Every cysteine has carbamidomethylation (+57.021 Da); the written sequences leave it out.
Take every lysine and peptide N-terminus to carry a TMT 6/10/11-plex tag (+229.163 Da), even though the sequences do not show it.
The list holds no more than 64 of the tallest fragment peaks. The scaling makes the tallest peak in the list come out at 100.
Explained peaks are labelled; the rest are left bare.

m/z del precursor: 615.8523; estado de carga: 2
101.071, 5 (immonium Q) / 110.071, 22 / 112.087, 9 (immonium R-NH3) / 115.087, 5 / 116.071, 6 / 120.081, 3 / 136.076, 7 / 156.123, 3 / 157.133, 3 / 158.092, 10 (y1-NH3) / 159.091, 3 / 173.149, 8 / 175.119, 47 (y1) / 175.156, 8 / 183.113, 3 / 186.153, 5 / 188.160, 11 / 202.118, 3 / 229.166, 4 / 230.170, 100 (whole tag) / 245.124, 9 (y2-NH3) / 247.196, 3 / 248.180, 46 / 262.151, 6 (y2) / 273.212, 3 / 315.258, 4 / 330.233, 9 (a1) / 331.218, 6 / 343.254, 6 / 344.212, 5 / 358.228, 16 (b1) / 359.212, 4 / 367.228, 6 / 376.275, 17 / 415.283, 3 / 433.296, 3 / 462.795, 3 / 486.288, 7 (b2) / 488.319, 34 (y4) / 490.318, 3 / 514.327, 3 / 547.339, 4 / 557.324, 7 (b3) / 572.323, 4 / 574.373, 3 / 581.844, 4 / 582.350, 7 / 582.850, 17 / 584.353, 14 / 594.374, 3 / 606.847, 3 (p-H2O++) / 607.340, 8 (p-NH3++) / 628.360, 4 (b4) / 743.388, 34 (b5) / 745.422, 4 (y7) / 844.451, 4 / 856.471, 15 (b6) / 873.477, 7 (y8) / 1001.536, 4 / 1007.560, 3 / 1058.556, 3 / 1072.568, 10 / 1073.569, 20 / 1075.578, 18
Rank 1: QQAADLISR [99%]
Precursor error: -2.5 ppm
Backbone bonds with an ion: 8 of 8
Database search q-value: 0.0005
Observed mass: 1229.690 Da
Order taken from the database: none

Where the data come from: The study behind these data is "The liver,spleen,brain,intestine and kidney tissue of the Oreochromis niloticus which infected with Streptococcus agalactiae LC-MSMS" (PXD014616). Species of origin: Oreochromis niloticus niloticus. Sample details: fraction: 10. Proteolysis: trypsin. Acquired on Q Exactive with HCD.